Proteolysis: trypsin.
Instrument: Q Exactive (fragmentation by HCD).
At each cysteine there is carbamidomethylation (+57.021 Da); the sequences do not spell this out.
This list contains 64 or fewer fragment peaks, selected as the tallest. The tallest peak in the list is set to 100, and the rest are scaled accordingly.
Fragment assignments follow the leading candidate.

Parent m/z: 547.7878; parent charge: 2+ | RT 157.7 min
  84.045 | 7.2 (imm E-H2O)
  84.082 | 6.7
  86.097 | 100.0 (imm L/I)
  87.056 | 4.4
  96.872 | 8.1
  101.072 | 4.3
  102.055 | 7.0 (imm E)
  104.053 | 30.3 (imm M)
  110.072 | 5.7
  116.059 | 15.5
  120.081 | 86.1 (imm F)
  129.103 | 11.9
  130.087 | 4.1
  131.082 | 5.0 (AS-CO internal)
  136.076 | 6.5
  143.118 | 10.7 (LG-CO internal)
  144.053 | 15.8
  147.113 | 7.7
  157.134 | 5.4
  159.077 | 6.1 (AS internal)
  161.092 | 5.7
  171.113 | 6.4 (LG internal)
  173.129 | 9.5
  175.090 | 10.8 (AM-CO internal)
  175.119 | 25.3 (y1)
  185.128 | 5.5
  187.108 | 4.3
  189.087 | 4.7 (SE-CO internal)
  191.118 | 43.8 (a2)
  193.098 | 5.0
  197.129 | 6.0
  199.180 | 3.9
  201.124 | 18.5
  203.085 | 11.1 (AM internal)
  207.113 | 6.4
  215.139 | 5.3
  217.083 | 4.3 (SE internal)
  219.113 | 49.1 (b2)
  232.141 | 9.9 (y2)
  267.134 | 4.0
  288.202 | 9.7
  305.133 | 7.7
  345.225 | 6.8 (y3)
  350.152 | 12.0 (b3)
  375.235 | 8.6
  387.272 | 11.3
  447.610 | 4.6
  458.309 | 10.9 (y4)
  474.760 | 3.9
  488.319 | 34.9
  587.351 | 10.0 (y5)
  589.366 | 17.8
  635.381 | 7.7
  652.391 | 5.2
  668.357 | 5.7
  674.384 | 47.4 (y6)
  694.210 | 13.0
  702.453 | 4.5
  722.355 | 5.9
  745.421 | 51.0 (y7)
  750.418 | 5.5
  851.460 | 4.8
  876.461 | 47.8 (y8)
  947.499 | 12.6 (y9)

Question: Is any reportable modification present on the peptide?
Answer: No modifications to list.

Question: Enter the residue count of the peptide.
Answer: The peptide has 10 residues.

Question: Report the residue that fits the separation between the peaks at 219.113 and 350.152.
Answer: The match is methionine (M): gap 131.039, residue mass 131.040.

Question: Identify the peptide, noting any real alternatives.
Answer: FAMASELLGR
P(correct): 99%

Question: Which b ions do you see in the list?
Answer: b2 and b3.

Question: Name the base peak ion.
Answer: m/z 86.097 is imm L/I: the immonium ion of leucine or isoleucine.

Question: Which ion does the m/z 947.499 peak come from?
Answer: Peak at m/z 947.499, assigned y9: the last 9 residues (AMASELLGR), charge 1+.